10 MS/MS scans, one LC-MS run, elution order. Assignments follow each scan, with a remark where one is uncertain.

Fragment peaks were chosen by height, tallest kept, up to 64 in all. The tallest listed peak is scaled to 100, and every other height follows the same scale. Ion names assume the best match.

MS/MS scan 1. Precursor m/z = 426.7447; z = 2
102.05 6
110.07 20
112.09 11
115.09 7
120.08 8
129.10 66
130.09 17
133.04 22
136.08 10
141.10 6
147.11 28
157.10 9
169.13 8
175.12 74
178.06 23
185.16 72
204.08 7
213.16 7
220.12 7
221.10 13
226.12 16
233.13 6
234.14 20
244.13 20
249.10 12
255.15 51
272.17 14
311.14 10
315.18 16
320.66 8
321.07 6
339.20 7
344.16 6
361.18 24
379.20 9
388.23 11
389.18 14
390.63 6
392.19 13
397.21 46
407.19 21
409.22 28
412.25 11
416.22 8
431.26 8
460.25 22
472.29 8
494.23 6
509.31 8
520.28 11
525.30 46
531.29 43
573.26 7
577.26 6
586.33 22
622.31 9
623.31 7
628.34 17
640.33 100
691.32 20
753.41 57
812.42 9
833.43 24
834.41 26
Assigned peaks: no ion series assigned
First choice: unknown
Measured neutral mass: 851.475 Da

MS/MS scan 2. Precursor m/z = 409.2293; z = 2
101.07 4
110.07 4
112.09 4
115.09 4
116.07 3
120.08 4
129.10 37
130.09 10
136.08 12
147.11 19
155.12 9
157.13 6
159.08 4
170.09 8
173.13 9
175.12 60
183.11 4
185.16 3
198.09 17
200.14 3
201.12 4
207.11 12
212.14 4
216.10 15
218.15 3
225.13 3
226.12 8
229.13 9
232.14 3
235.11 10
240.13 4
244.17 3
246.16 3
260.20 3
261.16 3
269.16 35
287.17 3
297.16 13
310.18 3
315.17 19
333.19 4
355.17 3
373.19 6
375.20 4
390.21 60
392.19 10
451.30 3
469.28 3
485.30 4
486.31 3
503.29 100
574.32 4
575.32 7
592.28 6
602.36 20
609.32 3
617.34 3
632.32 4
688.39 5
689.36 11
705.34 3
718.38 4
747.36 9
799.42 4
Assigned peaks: 175.12 [y1 +R], 246.16 [y2 +A], 333.19 [y3 +S], 390.21 [y4 +G], 503.29 [y5 +I], 602.36 [y6 +V], 216.10 [b3 +GGT], 315.17 [b4 +V], 229.13 [y2-NH3], 373.19 [y4-NH3], 198.09 [b3-H2O], 297.16 [b4-H2O], 287.17 [a4], 159.08 [int GT], 173.13 [int TV-CO], 183.11 [int TV-H2O], 201.12 [int TV], 112.09 [imm R-NH3]
First choice: GGTVIGSAR
Est. probability: 95%
Chemical formula: C33H60N12O12
Mass error: -1.6 ppm
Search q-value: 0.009
Measured neutral mass: 816.444 Da
Residues the ladder does not order: G1-T3

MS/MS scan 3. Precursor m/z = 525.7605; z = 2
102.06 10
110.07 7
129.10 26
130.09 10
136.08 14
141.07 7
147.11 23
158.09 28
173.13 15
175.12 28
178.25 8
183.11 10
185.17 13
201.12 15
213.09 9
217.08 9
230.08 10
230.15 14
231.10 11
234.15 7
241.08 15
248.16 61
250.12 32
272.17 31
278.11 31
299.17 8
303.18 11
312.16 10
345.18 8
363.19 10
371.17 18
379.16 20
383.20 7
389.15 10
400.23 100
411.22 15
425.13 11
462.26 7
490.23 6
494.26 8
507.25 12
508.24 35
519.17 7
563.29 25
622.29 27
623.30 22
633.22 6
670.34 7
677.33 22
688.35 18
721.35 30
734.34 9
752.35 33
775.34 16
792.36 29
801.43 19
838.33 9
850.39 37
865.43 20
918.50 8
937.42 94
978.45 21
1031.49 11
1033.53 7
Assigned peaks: 147.11 [y1 +K], 494.26 [y4 +TM(ox)V], 623.30 [y5 +E], 312.16 [y5^2], 752.35 [y6 +E], 865.43 [y7 +L], 299.17 [b3 +NAL], 129.10 [y1-H2O], 130.09 [y1-NH3], 688.35 [y6-CH4SO], 734.34 [y6-H2O], 801.43 [y7-CH4SO], 158.09 [a2], 102.06 [imm E]
First choice: NALEETM(ox)VK
Est. probability: 90%
Chemical formula: C43H75N11O17S
Mass error: +0.1 ppm
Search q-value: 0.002
Measured neutral mass: 1049.506 Da
Residues the ladder does not order: N1-A2, T6-V8
Likely co-fragmented peptide: EEDNYPQR [z=2] - 175.12 [y1], 303.18 [y2], 400.23 [y3], 563.29 [y4], 677.33 [y5], 792.36 [y6]

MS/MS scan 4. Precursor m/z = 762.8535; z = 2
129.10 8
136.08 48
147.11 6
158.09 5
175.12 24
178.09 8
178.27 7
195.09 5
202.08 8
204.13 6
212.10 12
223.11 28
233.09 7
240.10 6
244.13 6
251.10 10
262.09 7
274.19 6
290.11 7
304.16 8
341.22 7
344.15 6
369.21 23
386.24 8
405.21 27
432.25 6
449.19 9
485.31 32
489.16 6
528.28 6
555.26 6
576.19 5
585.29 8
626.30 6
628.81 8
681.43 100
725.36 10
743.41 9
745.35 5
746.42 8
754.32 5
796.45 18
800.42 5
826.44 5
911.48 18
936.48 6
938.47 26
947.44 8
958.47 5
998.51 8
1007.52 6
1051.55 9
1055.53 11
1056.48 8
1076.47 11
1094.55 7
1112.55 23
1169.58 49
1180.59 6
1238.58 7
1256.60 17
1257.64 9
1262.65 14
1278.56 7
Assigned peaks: no ion series assigned
First choice: no peptide assigned
Measured neutral mass: 1523.692 Da

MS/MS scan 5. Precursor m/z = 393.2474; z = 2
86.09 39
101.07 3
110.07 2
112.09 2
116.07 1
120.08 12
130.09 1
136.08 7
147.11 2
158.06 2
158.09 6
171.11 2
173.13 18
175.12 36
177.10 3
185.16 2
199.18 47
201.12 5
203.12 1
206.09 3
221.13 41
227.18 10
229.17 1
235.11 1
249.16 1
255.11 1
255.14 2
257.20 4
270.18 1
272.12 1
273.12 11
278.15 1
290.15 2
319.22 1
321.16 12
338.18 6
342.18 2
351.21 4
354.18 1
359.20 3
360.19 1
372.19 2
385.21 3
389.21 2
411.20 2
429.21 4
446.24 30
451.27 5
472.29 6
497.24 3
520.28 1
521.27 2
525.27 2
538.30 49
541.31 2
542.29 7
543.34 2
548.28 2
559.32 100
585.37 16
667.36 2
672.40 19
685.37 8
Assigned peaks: 175.12 [y1 +R], 290.15 [y2 +D], 389.21 [y3 +V], 446.24 [y4 +G], 559.32 [y5 +L], 672.40 [y6 +I], 227.18 [b2 +II], 158.09 [y1-NH3], 273.12 [y2-NH3], 372.19 [y3-NH3], 429.21 [y4-NH3], 541.31 [y5-H2O], 542.29 [y5-NH3], 199.18 [a2], 171.11 [int LG], 270.18 [int LGV], 272.12 [int GVD], 385.21 [int LGVD], 112.09 [imm R-NH3]
First choice: IILGVDR
Est. probability: 98%
Chemical formula: C35H64N10O10
Mass error: -0.6 ppm
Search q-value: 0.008
Measured neutral mass: 784.480 Da
Residues the ladder does not order: none

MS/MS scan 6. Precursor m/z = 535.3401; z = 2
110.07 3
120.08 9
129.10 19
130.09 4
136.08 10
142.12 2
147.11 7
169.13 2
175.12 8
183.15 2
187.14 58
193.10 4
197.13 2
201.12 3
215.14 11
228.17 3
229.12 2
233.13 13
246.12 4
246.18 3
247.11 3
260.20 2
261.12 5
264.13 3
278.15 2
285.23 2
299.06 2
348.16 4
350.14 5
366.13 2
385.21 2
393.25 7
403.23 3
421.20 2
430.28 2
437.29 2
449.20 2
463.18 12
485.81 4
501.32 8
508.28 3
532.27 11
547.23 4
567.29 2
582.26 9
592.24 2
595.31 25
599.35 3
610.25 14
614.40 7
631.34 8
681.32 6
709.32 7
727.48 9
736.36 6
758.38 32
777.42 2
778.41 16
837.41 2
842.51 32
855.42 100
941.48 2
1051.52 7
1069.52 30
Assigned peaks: 175.12 [y1 +R], 430.28 [y4 +AIA], 501.32 [y5 +A], 614.40 [y6 +L], 727.48 [y7 +L], 842.51 [y8 +D], 485.81 [y9^2 +K], 228.17 [b2 +VK]
First choice: VKDLLAAIAR
Est. probability: 90%
Chemical formula: C48H88N14O13
Mass error: +0.1 ppm
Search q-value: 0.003
Measured neutral mass: 1068.666 Da
Residues the ladder does not order: A7-A9

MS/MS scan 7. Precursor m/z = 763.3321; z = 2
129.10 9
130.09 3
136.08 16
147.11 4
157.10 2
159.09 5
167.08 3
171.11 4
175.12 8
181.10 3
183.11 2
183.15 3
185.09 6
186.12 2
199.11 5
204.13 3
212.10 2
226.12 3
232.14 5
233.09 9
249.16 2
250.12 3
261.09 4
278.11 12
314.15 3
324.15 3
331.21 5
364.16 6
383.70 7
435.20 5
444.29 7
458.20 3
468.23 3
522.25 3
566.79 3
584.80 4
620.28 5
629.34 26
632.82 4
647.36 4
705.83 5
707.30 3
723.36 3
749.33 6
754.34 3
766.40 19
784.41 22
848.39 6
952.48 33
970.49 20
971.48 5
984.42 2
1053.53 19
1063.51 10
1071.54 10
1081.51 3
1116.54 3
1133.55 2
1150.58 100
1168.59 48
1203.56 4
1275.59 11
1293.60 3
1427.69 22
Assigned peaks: no ion series assigned
First choice: no confident match
Measured neutral mass: 1524.650 Da

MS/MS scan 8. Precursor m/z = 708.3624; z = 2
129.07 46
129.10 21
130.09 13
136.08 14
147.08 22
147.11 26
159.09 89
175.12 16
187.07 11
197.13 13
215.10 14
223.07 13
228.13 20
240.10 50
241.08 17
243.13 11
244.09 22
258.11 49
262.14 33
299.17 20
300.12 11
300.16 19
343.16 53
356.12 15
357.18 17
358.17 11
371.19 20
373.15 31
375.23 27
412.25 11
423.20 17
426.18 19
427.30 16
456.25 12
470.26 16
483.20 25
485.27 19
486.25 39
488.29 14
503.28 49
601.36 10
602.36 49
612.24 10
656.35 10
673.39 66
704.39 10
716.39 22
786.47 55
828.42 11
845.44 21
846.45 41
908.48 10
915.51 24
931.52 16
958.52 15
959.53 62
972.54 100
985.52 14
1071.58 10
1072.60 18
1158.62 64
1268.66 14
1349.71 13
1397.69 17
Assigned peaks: no ion series assigned
First choice: no reliable match
Measured neutral mass: 1414.710 Da
Part of the spectrum fits: VDQLLEDLNQVK [z=2] - 147.11 [y1], 215.10 [b2], 343.16 [b3], 456.25 [b4], 488.29 [y4], 601.36 [y5], 716.39 [y6], 845.44 [y7], 958.52 [y8]

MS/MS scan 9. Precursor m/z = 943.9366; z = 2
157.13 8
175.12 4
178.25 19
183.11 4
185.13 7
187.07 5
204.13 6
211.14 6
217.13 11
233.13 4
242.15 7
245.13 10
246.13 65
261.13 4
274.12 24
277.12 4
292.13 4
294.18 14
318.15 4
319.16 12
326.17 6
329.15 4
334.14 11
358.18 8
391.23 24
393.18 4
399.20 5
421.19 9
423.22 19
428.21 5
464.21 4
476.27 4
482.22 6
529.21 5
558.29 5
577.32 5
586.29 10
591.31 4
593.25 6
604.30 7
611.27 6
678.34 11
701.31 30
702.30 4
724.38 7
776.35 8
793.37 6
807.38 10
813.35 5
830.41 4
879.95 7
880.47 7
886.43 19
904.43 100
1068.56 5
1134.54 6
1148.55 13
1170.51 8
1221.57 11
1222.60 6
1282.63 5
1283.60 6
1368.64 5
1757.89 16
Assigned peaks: no ion series assigned
First choice: no reliable match
Measured neutral mass: 1885.859 Da

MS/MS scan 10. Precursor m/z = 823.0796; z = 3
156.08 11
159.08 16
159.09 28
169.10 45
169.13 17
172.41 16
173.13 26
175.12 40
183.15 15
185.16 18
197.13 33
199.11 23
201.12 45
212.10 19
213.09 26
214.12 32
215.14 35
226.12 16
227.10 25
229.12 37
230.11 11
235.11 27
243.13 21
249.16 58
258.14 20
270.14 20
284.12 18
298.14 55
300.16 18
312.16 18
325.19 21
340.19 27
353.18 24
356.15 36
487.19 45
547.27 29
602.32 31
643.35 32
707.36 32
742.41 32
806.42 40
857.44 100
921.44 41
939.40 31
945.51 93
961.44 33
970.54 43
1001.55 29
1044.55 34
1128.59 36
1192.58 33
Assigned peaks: no ion series assigned
First choice: no reliable match
Measured neutral mass: 2466.217 Da

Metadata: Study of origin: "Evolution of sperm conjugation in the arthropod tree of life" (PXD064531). Sample details: organism: Cuerna striata; material: spermatostyles (pooled from several males); extract: SDS-PAGE gel slice, in-gel tryptic digest; fraction: gel slice 2. The enzyme used for digestion was trypsin. Acquisition was done on Orbitrap Fusion Lumos.